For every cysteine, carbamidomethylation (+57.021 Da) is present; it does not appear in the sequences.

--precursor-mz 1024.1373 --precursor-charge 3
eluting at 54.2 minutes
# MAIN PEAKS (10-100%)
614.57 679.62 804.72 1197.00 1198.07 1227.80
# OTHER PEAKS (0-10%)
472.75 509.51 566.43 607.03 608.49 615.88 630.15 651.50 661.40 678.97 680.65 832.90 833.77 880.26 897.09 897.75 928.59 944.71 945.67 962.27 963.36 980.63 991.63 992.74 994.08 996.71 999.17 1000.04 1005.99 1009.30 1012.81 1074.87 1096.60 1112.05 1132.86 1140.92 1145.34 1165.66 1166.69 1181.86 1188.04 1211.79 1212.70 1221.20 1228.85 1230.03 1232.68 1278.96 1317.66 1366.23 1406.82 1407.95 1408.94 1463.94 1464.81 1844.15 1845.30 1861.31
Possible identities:
* GLP(ox)GPP(ox)GAP(ox)GPQGFQGPPGEPGEP(ox)GGSGPMGP(ox)R (confidence 20%)
* GLP(ox)GPP(ox)GAPGP(ox)QGFQGPPGEP(ox)GEP(ox)GGSGPMGPR (confidence 5%)
* another sequence or form (confidence 75%)
The site of the modification is ambiguous.
Neutral mass: 3069.390 Da
Annotated peaks, taking the likeliest candidate:
mz,ion
944.71,y10
1227.80,y13
614.57,y13(2+)
678.97,y14(2+)
804.72,y17(2+)
832.90,y18(2+)
897.09,y19(2+)
999.17,y21(2+)
1197.00,y25(2+)
608.49,b7
679.62,b8
1074.87,b12
1278.96,b14
1406.82,b15
1463.94,b16
1844.15,b20
928.59,b11-H2O
680.65,b8 isotope
1228.85,y13 isotope
1407.95,b15 isotope
1845.30,b20 isotope

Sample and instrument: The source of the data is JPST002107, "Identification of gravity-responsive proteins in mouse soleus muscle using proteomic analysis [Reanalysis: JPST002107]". The sample was prepared from Mus musculus. The digesting enzyme was trypsin. Mass spectrometer: LTQ Orbitrap Elite. Low-resolution MS/MS; allow 0.5 m/z on fragment masses.